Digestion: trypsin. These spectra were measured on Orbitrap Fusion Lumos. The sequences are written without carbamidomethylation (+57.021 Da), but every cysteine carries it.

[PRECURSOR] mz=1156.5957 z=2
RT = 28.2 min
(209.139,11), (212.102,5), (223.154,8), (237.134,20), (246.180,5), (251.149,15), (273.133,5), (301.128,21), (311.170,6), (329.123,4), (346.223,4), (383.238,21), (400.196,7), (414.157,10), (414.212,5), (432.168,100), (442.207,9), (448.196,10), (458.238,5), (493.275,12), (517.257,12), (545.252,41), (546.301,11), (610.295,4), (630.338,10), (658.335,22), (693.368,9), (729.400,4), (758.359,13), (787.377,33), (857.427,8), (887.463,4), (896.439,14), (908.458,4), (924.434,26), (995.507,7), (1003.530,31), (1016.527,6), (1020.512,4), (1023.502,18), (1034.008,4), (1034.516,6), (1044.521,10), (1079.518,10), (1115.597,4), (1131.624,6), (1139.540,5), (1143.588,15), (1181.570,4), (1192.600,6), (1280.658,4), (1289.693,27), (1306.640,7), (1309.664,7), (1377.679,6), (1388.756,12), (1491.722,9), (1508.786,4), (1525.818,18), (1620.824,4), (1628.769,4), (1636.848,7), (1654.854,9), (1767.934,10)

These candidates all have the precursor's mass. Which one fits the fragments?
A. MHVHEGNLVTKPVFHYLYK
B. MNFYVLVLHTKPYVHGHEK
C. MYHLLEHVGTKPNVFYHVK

Final answer: C, MYHLLEHVGTKPNVFYHVK.

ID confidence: confident
Peak labels: 246.180 y2 | 383.238 y3 | 546.301 y4 | 693.368 y5 | 1003.530 y8 | 1131.624 y9 | 1289.693 y11 | 1388.756 y12 | 1525.818 y13 | 1654.854 y14 | 1767.934 y15 | 432.168 b3 | 545.252 b4 | 658.335 b5 | 787.377 b6 | 924.434 b7 | 1023.502 b8 | 1181.570 b10 | 1309.664 b11 | 1034.008 b17 2+ | 1508.786 y13-NH3 | 1636.848 y14-H2O | 414.157 b3-H2O | 517.257 a4 | 630.338 a5 | 896.439 a7 | 995.507 a8 | 209.139 internal-HV-CO | 212.102 internal-PN | 223.154 internal-HL-CO | 237.134 internal-HV | 251.149 internal-HL | 273.133 internal-YH-CO | 301.128 internal-YH | 311.170 internal-PNV | 400.196 internal-YHV | 414.212 internal-YHL | 448.196 internal-FYH | 458.238 internal-PNVF | 493.275 internal-HLLE | 758.359 internal-PNVFYH | 1034.516 b17 2+ M+1
Probable second peptide in the scan: LTGSYYHNANLGNANIYSANR/2 at m/z 1157.04, with 610.295 y5 | 908.458 y8 | 1079.518 y10 | 1192.600 y11 | 1306.640 y12 | 1377.679 y13 | 1491.722 y14 | 1628.769 y15